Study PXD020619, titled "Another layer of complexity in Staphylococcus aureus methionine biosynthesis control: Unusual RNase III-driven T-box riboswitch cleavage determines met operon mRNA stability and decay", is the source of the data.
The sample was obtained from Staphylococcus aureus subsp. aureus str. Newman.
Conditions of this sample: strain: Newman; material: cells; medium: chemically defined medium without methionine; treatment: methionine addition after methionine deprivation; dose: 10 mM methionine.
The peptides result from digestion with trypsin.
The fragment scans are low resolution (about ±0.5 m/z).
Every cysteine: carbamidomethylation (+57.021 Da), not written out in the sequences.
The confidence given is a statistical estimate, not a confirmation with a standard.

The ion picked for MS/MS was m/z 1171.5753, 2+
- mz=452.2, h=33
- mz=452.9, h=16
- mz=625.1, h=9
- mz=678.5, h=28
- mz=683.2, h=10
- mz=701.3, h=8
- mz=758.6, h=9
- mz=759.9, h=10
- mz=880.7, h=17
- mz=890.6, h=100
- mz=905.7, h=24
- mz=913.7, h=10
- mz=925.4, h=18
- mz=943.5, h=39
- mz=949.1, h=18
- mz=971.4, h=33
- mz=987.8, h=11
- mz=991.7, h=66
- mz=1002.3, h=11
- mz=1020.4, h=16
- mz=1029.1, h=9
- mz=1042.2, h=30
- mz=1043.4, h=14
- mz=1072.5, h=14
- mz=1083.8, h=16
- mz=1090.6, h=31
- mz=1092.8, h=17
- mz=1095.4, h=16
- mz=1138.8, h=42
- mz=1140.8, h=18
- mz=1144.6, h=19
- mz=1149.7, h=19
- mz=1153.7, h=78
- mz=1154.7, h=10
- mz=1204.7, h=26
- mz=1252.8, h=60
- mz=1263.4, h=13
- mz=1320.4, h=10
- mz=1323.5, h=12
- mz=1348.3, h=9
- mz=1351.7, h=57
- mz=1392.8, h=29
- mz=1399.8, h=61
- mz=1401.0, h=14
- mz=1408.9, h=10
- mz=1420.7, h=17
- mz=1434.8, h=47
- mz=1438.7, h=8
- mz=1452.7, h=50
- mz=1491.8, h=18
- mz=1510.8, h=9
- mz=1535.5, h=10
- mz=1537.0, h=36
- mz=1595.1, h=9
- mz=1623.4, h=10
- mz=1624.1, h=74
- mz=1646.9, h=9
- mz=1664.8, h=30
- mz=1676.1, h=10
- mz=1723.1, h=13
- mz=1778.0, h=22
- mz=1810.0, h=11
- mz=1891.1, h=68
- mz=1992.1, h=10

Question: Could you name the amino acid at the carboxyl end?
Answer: The residue is lysine (K).

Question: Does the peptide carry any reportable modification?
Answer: The answer is no.

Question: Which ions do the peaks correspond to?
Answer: y4 at 452.2; y6 at 678.5; y8 at 890.6; y16 2+ at 905.7; b9-H2O at 925.4; b9 at 943.5; y17 2+ at 949.1; y9 at 991.7; y18 2+ at 1042.2; b10-H2O at 1072.5; b10 at 1090.6; y19 2+ at 1092.8; y10 at 1138.8; b11 at 1204.7; y11 at 1252.8; b12 at 1351.7; y12 at 1399.8; y12 isotope at 1401.0; b13-H2O at 1434.8; b13 at 1452.7; y13 at 1537.0; y14 at 1624.1; b15-H2O at 1646.9; b15 at 1664.8; y15 at 1723.1; b16 at 1778.0; y16 at 1810.0; b17 at 1891.1; b18 at 1992.1

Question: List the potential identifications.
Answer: TGTWSSVSHFNFTPDLITFGK (almost certain)

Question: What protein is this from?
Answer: (S)-3-amino-2-methylpropionate transaminase (NWMN_2501, A0A0H3KF96), residues 268 to 288.

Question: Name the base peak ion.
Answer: m/z: 890.6 | Ion: y8 | Description: the last 8 residues (PDLITFGK), charge 1+